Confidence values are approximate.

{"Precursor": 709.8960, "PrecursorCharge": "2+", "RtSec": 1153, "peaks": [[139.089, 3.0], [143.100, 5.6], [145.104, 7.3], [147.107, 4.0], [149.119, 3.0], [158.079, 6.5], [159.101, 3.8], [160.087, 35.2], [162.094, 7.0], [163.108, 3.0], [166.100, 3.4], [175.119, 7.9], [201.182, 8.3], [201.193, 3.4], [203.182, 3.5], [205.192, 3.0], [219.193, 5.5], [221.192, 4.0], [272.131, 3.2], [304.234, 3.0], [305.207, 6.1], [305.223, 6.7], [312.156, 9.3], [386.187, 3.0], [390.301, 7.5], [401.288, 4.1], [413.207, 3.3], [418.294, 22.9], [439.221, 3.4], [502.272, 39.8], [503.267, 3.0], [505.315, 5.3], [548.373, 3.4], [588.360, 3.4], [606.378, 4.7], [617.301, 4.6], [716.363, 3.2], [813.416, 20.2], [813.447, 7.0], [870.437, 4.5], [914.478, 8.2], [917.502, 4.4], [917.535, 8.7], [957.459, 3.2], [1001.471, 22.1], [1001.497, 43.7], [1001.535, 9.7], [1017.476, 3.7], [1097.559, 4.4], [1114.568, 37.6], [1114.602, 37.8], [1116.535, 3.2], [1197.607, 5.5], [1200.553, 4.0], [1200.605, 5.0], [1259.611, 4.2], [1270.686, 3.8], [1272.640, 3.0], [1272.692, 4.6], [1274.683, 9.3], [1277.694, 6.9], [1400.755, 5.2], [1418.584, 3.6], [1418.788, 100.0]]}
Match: [+304.2054]-ISTPVDVNNR [very high, 99%]
Theoretical neutral mass: 1417.7832 Da
Backbone bonds with an ion: 7 of 9
Precursor neutral mass: 1417.777 Da
Residues the ladder does not order: V7-N9
What each peak is: 175.119 y1, 272.131 y2-NH3, 312.156 int. PVD, 390.301 a1, 418.294 b1, 502.272 y4, 588.360 b3-H2O, 606.378 b3, 617.301 y5, 716.363 y6, 813.416 y7, 914.478 y8, 917.535 b6, 1001.497 y9, 1418.788 prec

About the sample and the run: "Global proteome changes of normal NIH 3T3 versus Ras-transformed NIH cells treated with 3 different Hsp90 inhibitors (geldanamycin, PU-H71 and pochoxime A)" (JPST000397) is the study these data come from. Derived from Mus musculus. Sample conditions: material: cultured fibroblast cells; time: 24 h treatment; medium: DMEM with 10% fetal bovine serum; mixed in run: normal NIH-3T3 and Ras-transformed NIH-3T3 cells treated with vehicle (DMSO), geldanamycin, PU-H71 or pochoxime A. enzyme=trypsin. Spectra were acquired on TripleTOF 5600.